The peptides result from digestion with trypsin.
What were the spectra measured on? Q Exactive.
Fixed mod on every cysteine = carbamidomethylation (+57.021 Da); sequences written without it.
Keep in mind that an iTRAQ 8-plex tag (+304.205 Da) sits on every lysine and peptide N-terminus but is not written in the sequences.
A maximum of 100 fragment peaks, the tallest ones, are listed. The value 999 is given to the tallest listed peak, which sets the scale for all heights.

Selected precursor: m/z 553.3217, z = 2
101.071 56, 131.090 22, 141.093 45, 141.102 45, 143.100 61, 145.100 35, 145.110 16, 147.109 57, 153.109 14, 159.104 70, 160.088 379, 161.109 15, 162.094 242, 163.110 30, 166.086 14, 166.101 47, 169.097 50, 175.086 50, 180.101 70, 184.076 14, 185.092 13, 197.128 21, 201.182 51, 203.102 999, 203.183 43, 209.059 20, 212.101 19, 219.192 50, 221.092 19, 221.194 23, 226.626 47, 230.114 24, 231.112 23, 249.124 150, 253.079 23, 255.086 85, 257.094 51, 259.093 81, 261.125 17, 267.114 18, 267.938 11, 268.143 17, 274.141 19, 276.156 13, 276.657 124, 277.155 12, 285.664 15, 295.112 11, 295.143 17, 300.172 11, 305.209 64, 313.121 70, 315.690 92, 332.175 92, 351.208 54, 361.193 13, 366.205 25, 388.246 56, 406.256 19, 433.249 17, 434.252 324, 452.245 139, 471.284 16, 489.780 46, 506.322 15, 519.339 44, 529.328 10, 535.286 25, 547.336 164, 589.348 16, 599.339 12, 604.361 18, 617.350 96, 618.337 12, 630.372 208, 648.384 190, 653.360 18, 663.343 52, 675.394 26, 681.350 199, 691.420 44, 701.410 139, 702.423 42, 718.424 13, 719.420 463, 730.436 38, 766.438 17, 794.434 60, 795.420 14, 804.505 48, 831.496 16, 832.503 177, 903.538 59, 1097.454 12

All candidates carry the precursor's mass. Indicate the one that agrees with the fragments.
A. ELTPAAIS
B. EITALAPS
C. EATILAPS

Candidate B: EITALAPS.

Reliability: 98%
Fragment ions:
y2	203.10
b4	719.42
b1	434.25
b3-H2O	630.37
b3	648.38
b5	832.50
b2	547.34
b4-H2O	701.41
cleaved tag	305.21
b6	903.54
internal AP	169.10
a5	804.51
internal AP-CO	141.10
a4	691.42
a2	519.34
y3	274.14
a1	406.26
y2-H2O	185.09
b2-H2O	529.33